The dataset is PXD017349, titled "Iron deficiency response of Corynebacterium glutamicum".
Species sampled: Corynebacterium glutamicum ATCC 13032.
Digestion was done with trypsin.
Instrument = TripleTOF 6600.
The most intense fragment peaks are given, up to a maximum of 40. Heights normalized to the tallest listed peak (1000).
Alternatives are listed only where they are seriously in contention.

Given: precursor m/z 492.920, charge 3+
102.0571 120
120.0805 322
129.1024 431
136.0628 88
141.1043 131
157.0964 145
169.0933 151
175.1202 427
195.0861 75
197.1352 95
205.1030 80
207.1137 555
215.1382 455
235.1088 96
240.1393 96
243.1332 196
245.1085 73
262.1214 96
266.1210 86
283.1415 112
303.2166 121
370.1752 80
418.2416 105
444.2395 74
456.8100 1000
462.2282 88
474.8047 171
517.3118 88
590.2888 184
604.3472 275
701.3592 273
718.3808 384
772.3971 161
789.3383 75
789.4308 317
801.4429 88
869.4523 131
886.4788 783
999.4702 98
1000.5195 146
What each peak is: 175.1202 = y1; 418.2416 = y3; 517.3118 = y4; 604.3472 = y5; 718.3808 = y6; 789.4308 = y7; 886.4788 = y8; 1000.5195 = y9; 243.1332 = b2; 701.3592 = y6-NH3; 772.3971 = y7-NH3; 869.4523 = y8-NH3; 215.1382 = a2; 207.1137 = SF-CO internal; 235.1088 = SF internal; 262.1214 = FN internal; 283.1415 = NPA internal; 370.1752 = PANS internal; 102.0571 = immonium E; 120.0805 = immonium F
Putative peptide: LESFNPANSVKDR
Est. probability: 50%
Next best: IESFNPANSVKDR 50%
Measured neutral mass: 1475.738 Da